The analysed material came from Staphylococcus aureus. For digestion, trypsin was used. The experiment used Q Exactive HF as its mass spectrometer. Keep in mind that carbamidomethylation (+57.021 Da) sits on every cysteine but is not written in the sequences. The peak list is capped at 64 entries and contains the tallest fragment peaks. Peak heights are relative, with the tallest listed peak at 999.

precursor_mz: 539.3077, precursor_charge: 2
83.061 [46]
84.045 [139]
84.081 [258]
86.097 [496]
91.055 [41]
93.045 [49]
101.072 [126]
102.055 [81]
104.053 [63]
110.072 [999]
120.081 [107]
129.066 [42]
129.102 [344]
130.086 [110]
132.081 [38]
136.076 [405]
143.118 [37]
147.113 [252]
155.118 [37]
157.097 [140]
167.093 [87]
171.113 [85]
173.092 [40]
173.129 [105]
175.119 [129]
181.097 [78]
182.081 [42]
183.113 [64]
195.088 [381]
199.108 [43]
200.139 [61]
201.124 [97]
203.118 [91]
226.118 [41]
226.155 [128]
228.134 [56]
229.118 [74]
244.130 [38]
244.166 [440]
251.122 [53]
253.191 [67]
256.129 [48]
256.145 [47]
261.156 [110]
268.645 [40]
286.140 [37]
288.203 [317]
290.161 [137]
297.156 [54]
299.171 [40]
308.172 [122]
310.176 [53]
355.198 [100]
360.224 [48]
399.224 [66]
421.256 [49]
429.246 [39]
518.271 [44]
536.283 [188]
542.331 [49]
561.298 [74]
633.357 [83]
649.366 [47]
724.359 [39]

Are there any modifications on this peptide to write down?
Modifications to report: none.

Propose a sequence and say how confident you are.
HGLLDIGQPK (high)

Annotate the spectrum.
84.045: Q-NH3 immonium; 84.081: K-NH3 immonium; 86.097: L/I immonium; 101.072: Q immonium; 110.072: H immonium; 129.102: y1-H2O; 130.086: y1-NH3; 143.118: internal GL-CO; 147.113: y1; 167.093: a2; 171.113: internal GL; 195.088: b2; 201.124: internal LD-CO; 226.118: internal QP; 226.155: y2-H2O; 229.118: internal LD; 244.166: y2; 268.645: b5++; 286.140: internal DIG; 290.161: b3-H2O; 299.171: internal IGQ; 308.172: b3; 355.198: y3-NH3; 399.224: internal GLLD; 421.256: b4; 429.246: y4; 518.271: b5-H2O; 536.283: b5; 542.331: y5; 649.366: b6

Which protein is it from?
Quinone oxidoreductase (curA, A0A8G2M9N6), residues 135 to 144; the same sequence is also encoded elsewhere (other genes: 10).

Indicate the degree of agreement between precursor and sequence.
A theoretical m/z of 539.3062 puts the error at +2.8 ppm.